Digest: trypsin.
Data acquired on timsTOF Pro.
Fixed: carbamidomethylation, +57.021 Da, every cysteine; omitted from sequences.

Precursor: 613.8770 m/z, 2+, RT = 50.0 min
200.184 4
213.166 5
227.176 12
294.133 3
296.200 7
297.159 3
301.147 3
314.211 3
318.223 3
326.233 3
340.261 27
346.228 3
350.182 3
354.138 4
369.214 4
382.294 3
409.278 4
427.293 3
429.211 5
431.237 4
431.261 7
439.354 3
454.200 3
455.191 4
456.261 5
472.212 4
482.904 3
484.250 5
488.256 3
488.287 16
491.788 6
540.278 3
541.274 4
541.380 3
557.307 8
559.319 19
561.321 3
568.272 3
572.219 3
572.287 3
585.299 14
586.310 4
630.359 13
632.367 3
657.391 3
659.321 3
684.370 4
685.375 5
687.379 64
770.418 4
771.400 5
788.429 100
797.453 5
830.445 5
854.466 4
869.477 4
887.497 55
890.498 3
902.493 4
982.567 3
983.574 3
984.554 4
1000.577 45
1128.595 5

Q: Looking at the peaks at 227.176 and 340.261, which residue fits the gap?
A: The gap equals 113.085 and corresponds to leucine or isoleucine (L/I), which has a residue mass of 113.084.

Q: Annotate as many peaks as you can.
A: 431.261 y4; 488.287 y5 +G; 559.319 y6 +A; 630.359 y7 +A; 687.379 y8 +G; 788.429 y9 +T; 887.497 y10 +V; 1000.577 y11 +L; 227.176 b2 +LI; 340.261 b3 +L; 770.418 y9-18; 771.400 y9-17; 869.477 y10-18; 982.567 y11-18; 491.788 y11-18^2; 427.293 internal ILVT; 983.574 y11-18 M+1

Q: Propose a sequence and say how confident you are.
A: LILVTGAAGNIGK
Match confidence: almost certain